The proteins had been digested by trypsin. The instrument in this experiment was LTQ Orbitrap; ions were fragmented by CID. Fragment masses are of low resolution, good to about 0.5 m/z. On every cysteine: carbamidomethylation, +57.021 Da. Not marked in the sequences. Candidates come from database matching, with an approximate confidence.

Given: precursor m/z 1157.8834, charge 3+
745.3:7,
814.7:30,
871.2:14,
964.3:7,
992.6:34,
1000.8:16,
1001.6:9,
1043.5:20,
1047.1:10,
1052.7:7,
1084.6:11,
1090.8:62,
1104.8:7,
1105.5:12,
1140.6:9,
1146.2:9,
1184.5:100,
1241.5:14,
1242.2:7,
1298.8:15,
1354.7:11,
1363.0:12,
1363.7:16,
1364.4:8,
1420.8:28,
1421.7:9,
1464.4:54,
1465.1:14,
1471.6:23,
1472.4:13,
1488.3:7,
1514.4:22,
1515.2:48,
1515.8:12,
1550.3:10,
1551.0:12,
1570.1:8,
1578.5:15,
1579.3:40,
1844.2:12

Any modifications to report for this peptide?
No, there is none to report.

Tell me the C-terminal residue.
Lysine, K.

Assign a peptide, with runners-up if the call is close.
TTIGATSDENDPNATGWLRPETAQSIFCQYK
Chance of being right: 0.99

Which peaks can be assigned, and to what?
y20^2 or b12-H2O (1184.5), y29^3 (1090.8), y25^2 (1464.4), y26^2 (1515.2), y16^2 (992.6), y13^2 (814.7), y24^2 (1420.8), y12 (1471.6), b19^2 (1000.8), y28^2 (1578.5), y22^2 or b25-H2O^2 (1298.8), y21^2 (1241.5), y14^2 (871.2), y12 iso1 (1472.4), y23^2 (1363.0), b11 (1105.5), y27^2 (1550.3), b26^2 (1364.4), y5 (745.3), y28^3 (1052.7), y15^2 (964.3), b21-H2O^2 (1104.8)